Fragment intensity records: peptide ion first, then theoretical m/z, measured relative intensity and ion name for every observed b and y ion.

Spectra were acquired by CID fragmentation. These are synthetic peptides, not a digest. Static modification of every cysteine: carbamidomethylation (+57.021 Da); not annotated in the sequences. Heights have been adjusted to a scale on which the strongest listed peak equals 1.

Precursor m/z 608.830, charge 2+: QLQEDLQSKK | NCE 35
[535.777]=1.00 (b9^2)
[544.801]=1.00 (y9^2)
[603.382]=1.00 (y5)
[718.409]=1.00 (y6)
[847.452]=1.00 (y7)
[975.511]=1.00 (y8)
[1070.548]=0.50 (b9)

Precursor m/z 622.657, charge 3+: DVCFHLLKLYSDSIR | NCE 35
[215.103]=0.04 (b2)
[375.133]=0.15 (b3)
[427.224]=0.03 (y7^2)
[490.262]=0.07 (y4)
[491.272]=0.16 (y8^2)
[507.266]=0.04 (b8^2)
[547.814]=0.09 (y9^2)
[563.807]=0.31 (b9^2)
[577.294]=0.36 (y5)
[604.356]=0.15 (y10^2)
[645.339]=0.11 (b10^2)
[659.261]=0.04 (b5)
[672.885]=0.24 (y11^2)
[688.855]=0.03 (b11^2)
[740.357]=0.37 (y6)
[746.420]=0.43 (y12^2)
[772.345]=0.07 (b6)
[826.435]=1.00 (y13^2)
[853.441]=0.18 (y7)
[885.429]=0.22 (b7)
[981.536]=0.03 (y8)
[1013.524]=0.06 (b8)
[1126.608]=0.01 (b9)

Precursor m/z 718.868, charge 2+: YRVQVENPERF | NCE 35
[320.172]=0.20 (b2)
[322.187]=0.40 (y2)
[419.240]=0.05 (b3)
[451.230]=0.05 (y3)
[509.751]=0.15 (y8^2)
[547.299]=0.15 (b4)
[548.283]=0.55 (y4)
[559.285]=0.05 (y9^2)
[636.328]=0.85 (b10^2)
[637.336]=0.60 (y10^2)
[662.326]=1.00 (y5)
[775.410]=0.95 (b6)
[791.368]=0.30 (y6)
[889.453]=0.85 (b7)
[890.437]=0.60 (y7)
[1018.495]=0.25 (y8)
[1115.548]=0.75 (b9)
[1117.564]=0.60 (y9)

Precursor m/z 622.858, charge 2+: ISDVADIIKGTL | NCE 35
[201.123]=0.03 (b2)
[233.150]=0.03 (y2)
[290.171]=0.07 (y3)
[316.150]=0.19 (b3)
[415.219]=0.19 (b4)
[415.753]=0.03 (y8^2)
[418.266]=0.48 (y4)
[465.287]=0.01 (y9^2)
[478.277]=0.04 (b9^2)
[486.256]=0.23 (b5)
[506.787]=0.07 (b10^2)
[531.350]=0.61 (y5)
[557.311]=0.56 (b11^2)
[566.316]=0.12 (y11^2)
[601.283]=0.37 (b6)
[644.434]=0.23 (y6)
[714.367]=0.43 (b7)
[759.461]=0.68 (y7)
[827.451]=0.47 (b8)
[830.498]=1.00 (y8)
[929.567]=0.12 (y9)
[955.546]=0.23 (b9)
[1012.567]=0.09 (b10)
[1044.594]=0.22 (y10)
[1113.615]=0.28 (b11)
[1131.626]=0.10 (y11)